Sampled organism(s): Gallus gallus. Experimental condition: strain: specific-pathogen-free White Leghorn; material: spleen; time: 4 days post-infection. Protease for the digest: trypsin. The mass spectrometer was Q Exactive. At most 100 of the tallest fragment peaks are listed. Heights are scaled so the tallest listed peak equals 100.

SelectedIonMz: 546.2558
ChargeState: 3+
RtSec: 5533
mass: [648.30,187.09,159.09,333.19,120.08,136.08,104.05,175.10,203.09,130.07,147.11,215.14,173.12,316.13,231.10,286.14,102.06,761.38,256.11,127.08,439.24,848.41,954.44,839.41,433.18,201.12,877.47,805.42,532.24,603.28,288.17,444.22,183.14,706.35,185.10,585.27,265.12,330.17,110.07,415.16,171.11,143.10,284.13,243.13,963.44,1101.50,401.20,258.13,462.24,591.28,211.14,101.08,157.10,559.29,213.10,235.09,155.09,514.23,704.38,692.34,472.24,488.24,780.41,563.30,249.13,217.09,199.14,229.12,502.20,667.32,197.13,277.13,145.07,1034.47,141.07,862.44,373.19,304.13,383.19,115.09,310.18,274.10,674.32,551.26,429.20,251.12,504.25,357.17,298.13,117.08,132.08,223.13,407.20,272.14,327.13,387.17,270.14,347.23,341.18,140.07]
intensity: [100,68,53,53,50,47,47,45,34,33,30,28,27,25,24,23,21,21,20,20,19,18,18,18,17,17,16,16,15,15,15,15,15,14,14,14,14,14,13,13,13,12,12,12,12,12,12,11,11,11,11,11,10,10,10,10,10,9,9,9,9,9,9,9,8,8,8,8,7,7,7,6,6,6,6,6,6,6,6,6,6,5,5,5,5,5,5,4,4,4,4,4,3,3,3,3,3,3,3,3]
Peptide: MATEVAADSLGEEWK
Conf.: very strong, 99%
Precursor error: +0.3 ppm
Explained intensity: 36%
Cleavages seen: 12 of 14
Assigned peaks: 147.11 y1, 333.19 y2, 462.24 y3, 591.28 y4, 648.30 y5, 761.38 y6, 848.41 y7, 963.44 y8, 1034.47 y9, 667.32 y12(2+), 304.13 b3, 433.18 b4, 532.24 b5, 603.28 b6, 674.32 b7, 444.22 y3-H2O, 415.16 b4-H2O, 514.23 b5-H2O, 585.27 b6-H2O, 504.25 a5, 274.10 ADS internal, 330.17 TEV internal, 401.20 ATEV internal, 429.20 LGEE internal, 502.20 GEEW internal, 102.06 imm(E), 104.05 imm(M), 159.09 imm(W)
Another precursor seems to contribute: MMGSEFDFEEMKR, charge 3, m/z 546.23; its peaks: 563.30 y4, 692.34 y5, 839.41 y6, 954.44 y7, 1101.50 y8